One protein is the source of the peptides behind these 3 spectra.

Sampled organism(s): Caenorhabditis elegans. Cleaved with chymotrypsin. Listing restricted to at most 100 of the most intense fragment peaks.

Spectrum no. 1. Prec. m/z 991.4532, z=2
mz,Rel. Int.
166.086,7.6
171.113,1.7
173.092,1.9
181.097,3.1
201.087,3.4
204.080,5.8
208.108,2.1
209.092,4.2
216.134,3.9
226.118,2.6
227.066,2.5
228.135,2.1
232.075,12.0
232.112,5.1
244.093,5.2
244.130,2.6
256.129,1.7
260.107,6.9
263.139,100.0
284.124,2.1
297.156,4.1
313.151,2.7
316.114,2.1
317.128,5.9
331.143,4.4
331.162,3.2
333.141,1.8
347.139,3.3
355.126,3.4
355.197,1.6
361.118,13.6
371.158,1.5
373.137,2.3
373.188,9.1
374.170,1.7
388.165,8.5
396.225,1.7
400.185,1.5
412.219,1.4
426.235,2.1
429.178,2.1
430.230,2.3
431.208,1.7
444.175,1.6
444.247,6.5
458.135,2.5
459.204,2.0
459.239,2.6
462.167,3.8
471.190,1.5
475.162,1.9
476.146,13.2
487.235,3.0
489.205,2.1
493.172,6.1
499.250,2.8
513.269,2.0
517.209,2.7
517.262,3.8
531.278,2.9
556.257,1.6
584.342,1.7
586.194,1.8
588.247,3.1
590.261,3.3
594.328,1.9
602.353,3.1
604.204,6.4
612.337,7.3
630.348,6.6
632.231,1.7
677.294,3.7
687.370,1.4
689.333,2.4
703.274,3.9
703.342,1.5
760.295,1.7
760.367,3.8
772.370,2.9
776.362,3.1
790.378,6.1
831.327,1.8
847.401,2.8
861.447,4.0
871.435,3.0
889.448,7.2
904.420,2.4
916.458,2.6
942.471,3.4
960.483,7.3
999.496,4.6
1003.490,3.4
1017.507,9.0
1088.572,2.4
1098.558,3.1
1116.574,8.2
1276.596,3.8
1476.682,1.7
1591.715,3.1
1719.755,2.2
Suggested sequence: ISKDSVC[Carbamidomethyl]VAGVC[Carbamidomethyl]AEDQPF
Match confidence: 99%
Peak labels: 166.086 y1; 263.139 y2; 444.247 b4; 531.278 b5; 630.348 b6; 790.378 b7; 889.448 b8; 960.483 b9; 1017.507 b10; 1116.574 b11; 1276.596 b12; 1476.682 b14; 1591.715 b15; 1719.755 b16; 373.188 y3-H2O; 374.170 y3-NH3; 489.205 y4-NH3; 426.235 b4-H2O; 513.269 b5-H2O; 612.337 b6-H2O; 772.370 b7-H2O; 871.435 b8-H2O; 942.471 b9-H2O; 999.496 b10-H2O; 1098.558 b11-H2O; 602.353 a6; 861.447 a8; 1088.572 a11; 171.113 internal-VA; 173.092 internal-AE-CO; 201.087 internal-AE; 204.080 internal-C[Carbamidomethyl]A-CO; 216.134 internal-SK; 226.118 internal-QP; 228.135 internal-VAG; 232.075 internal-C[Carbamidomethyl]A; 232.112 internal-VC[Carbamidomethyl]-CO; 244.093 internal-DQ; 244.130 internal-KD; 260.107 internal-VC[Carbamidomethyl]; 313.151 internal-SKD-H2O; 316.114 internal-AED; 317.128 internal-GVC[Carbamidomethyl]; 331.143 internal-C[Carbamidomethyl]VA; 331.162 internal-SKD; 347.139 internal-SVC[Carbamidomethyl]; 355.126 internal-EDQ-H2O; 361.118 internal-C[Carbamidomethyl]AE; 373.137 internal-EDQ; 388.165 internal-C[Carbamidomethyl]VAG; 430.230 internal-KDSV; 444.175 internal-AEDQ; 462.167 internal-DSVC[Carbamidomethyl]; 476.146 internal-C[Carbamidomethyl]AED

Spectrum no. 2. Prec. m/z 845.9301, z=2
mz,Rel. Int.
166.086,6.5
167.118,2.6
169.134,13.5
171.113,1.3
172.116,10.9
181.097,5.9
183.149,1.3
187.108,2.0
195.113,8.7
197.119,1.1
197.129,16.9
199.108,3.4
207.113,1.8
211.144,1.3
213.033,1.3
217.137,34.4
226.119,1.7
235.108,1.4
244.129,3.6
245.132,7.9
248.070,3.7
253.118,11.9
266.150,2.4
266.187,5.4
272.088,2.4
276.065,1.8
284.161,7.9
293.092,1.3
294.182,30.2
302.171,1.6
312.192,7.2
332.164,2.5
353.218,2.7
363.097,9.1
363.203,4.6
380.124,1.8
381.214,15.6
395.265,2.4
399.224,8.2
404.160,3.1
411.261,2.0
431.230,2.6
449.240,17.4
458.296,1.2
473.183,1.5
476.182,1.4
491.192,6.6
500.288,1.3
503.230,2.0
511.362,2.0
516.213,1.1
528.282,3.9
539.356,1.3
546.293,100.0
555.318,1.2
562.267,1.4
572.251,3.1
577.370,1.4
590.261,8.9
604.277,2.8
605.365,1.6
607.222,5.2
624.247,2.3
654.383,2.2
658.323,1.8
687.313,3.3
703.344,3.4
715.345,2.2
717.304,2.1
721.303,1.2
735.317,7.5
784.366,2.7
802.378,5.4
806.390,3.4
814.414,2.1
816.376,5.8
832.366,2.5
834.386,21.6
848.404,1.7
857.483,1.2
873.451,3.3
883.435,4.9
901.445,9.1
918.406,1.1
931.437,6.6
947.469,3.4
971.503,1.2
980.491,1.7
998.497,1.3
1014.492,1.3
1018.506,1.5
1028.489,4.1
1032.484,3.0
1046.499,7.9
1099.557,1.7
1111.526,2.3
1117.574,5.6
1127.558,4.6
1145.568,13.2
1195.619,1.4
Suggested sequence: MISC[Carbamidomethyl]DKVPTLPPVSF
Match confidence: 99%
Peak labels: 166.086 y1; 253.118 y2; 449.240 y4; 546.293 y5; 857.483 y8; 245.132 b2; 332.164 b3; 607.222 b5; 735.317 b6; 834.386 b7; 931.437 b8; 1032.484 b9; 1145.568 b10; 235.108 y2-H2O; 431.230 y4-H2O; 528.282 y5-H2O; 717.304 b6-H2O; 816.376 b7-H2O; 1127.558 b10-H2O; 217.137 a2; 806.390 a7; 1117.574 a10; 167.118 internal-PP-CO; 169.134 internal-VP-CO; 171.113 internal-PT-CO; 181.097 internal-PT-H2O; 183.149 internal-LP-CO; 187.108 internal-VS; 195.113 internal-PP; 197.129 internal-VP; 199.108 internal-PT; 211.144 internal-LP; 244.129 internal-DK; 248.070 internal-SC[Carbamidomethyl]; 266.150 internal-PVS-H2O; 276.065 internal-C[Carbamidomethyl]D; 284.161 internal-PVS; 294.182 internal-PPV; 312.192 internal-PTL; 363.097 internal-SC[Carbamidomethyl]D; 381.214 internal-PPVS; 404.160 internal-C[Carbamidomethyl]DK; 411.261 internal-VPTL; 476.182 internal-ISC[Carbamidomethyl]D; 491.192 internal-SC[Carbamidomethyl]DK; 503.230 internal-C[Carbamidomethyl]DKV; 605.365 internal-PTLPPV

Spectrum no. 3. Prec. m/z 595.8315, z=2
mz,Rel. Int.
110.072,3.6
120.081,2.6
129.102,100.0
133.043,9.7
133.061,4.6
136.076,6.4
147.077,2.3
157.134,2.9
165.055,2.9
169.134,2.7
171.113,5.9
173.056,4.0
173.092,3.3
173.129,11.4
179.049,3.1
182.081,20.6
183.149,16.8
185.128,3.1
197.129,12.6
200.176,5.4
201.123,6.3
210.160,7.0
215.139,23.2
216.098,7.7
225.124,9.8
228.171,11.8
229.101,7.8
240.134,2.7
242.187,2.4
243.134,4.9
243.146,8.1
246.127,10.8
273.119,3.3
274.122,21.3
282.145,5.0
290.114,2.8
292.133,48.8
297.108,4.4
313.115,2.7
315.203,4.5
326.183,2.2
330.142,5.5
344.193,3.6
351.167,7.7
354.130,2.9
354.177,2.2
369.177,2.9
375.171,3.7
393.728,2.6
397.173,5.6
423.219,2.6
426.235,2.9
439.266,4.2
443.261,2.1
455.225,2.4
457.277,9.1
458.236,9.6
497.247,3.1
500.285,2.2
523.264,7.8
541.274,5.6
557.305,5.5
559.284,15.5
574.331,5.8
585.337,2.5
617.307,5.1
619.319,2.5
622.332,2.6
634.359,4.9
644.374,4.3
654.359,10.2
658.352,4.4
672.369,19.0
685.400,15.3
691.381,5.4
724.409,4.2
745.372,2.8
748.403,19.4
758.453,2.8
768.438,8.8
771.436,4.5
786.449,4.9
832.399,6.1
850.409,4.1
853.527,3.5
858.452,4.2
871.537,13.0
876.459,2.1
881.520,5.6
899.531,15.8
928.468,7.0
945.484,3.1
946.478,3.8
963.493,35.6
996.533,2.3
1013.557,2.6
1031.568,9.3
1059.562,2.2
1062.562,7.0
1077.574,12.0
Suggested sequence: KVSQGGKTIC[Carbamidomethyl]L
Match confidence: 99%
Peak labels: 292.133 y2; 634.359 y5; 691.381 y6; 748.403 y7; 876.459 y8; 963.493 y9; 1062.562 y10; 228.171 b2; 315.203 b3; 443.261 b4; 500.285 b5; 557.305 b6; 685.400 b7; 786.449 b8; 393.728 b8 2+; 899.531 b9; 1059.562 b10; 274.122 y2-H2O; 858.452 y8-H2O; 945.484 y9-H2O; 210.160 b2-H2O; 426.235 b4-NH3; 768.438 b8-H2O; 881.520 b9-H2O; 200.176 a2; 758.453 a8; 871.537 a9; 1031.568 a10; 243.146 internal-GGK; 273.119 internal-SQG; 330.142 internal-SQGG; 344.193 internal-GGKT; 375.171 internal-TIC[Carbamidomethyl]; 133.043 imm. C(cam)

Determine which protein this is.
Aspartic protease 4 (asp-4, Q21966).

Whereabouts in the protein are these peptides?
ISKDSVCVAGVCAEDQPF (166-183), MISCDKVPTLPPVSF (329-343), KVSQGGKTICL (360-370).

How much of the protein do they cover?
Out of 444 residues, 44; that is 10%.